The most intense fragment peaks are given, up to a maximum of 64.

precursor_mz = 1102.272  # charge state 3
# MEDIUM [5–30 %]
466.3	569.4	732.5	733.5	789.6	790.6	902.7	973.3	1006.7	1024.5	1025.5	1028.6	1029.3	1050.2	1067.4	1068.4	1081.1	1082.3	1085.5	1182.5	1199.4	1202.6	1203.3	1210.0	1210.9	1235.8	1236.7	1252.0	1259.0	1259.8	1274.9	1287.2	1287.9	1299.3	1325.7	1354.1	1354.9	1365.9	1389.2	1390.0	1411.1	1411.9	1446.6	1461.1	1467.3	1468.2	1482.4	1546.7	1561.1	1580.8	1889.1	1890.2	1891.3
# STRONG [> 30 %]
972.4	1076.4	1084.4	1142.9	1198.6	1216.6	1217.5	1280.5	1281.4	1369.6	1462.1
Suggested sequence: GVPIVPGSQGIIENVEEAVSLANEIGYPVIIK (confidence 90%)
Matched intensity: 31% | Cleavages seen: 10 of 31 | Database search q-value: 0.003 | Protein match: Biotin carboxylase 1 (accC1, P49787) | Termini: one end was not made by the enzyme
Ion assignments: b5 (466.3); y5 (569.4); y6 (732.5); y6 M+1 (733.5); y7 (789.6); y7 M+1 (790.6); y8 (902.7); y18^2+ (972.4); b22^2+ (1081.1); b24^2+ (1202.6); y11 (1216.6); y11 M+1 (1217.5); y23^2+ (1235.8); b25^2+ (1259.0); b26^2+ (1287.2); b19 (1889.1); b19 M+1 (1890.2)

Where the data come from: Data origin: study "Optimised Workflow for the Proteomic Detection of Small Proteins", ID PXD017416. Sample origin: Bacillus subtilis subsp. subtilis str. 168. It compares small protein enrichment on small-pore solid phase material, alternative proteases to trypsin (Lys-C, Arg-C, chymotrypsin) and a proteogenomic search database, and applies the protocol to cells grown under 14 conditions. Sample conditions: strain: 168 trp+; material: cells (intracellular proteins); extract: Lys-C digest; method: LTQ Orbitrap Elite, CID. The protease used was trypsin. Fragmentation used: CID. The fragment scans are low resolution (about ±0.5 m/z).